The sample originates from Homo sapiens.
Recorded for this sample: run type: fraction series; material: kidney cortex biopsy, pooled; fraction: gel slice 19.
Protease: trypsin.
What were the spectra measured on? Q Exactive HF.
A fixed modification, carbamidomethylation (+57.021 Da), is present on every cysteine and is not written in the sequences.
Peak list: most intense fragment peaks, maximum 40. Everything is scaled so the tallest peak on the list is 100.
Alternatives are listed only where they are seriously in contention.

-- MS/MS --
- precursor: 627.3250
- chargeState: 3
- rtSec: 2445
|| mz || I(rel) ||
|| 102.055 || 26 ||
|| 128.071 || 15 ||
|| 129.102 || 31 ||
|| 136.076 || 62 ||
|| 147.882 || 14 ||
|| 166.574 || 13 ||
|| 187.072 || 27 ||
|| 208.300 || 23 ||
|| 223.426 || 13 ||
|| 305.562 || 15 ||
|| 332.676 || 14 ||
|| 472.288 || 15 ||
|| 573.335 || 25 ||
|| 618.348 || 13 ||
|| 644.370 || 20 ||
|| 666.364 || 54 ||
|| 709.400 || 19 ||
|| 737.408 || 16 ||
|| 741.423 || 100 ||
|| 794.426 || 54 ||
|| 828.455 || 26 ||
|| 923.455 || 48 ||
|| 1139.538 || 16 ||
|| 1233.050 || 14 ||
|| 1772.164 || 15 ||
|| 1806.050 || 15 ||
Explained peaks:
472.288  y4
573.335  y5 +T
644.370  y6 +A
741.423  y7 +P
828.455  y8 +S
666.364  b8
737.408  b9 +A
794.426  b10 +G
923.455  b11 +E
1139.538  b13 +ES
187.072  GE internal
102.055  Imm-E
Potential peptides:
1. [Delta:H(2)C(2)]-RGLGAGAGAGEESPATSLPR (25%)
2. other (75%)
Observed mass: 1878.953 Da